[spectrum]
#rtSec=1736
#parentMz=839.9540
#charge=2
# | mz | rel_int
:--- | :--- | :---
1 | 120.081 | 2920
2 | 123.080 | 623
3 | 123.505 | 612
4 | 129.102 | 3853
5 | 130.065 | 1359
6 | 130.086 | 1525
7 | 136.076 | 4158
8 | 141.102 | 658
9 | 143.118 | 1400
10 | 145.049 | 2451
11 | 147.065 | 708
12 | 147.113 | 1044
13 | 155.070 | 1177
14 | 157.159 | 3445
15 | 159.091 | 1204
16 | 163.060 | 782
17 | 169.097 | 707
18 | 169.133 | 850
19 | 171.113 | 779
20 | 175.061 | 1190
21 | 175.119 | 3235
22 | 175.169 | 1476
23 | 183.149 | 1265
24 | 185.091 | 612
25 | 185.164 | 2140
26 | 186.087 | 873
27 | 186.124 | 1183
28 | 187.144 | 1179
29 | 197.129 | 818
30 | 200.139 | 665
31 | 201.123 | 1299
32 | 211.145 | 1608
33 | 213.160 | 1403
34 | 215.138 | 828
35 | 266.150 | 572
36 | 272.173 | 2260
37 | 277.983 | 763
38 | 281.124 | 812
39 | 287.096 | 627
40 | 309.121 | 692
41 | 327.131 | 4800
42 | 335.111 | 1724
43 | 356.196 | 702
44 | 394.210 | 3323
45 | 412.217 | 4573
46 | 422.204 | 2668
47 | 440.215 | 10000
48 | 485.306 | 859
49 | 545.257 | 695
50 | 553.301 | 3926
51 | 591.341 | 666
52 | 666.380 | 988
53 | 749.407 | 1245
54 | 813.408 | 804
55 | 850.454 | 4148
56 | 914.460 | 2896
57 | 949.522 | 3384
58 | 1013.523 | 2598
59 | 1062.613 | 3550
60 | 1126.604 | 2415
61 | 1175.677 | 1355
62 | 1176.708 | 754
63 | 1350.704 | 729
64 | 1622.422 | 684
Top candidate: (-17.03)-QNTIILVTSAVHM(+15.99)PR
Est. probability: 0.99
Precursor error: +3.7 ppm
Matched intensity: 48%
Bonds covered: 8 of 14
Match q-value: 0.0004
Organism: Nitrospira moscoviensis
Neutral mass: 1677.893 Da
Order not shown by the fragments: Q1-T3, S9-M13
Annotation: y(1) (175.119) | y(2) (272.173) | b(3)-H2O (309.121) | b(3) (327.131) | a(4) (412.217) | b(4)-H2O (422.204) | b(4) (440.215) | b(5) (553.301) | y(5)-CH4SO (591.341) | b(6) (666.380) | y(7)-CH4SO (749.407) | y(7) (813.408) | y(8)-CH4SO (850.454) | y(8) (914.460) | y(9)-CH4SO (949.522) | y(9) (1013.523) | y(10)-CH4SO (1062.613) | y(10) (1126.604)

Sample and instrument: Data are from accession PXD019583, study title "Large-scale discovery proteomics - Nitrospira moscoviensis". Taxon: Nitrospira moscoviensis. Recorded for this sample: strain: M-1; genome: NZ_CP011801.1; material: cells; medium: NOB mineral salts medium with nitrite; setting: membrane bioreactor, steady state; extract: membrane protein fraction (DDM solubilised). Digest: trypsin. What were the spectra measured on? Q Exactive.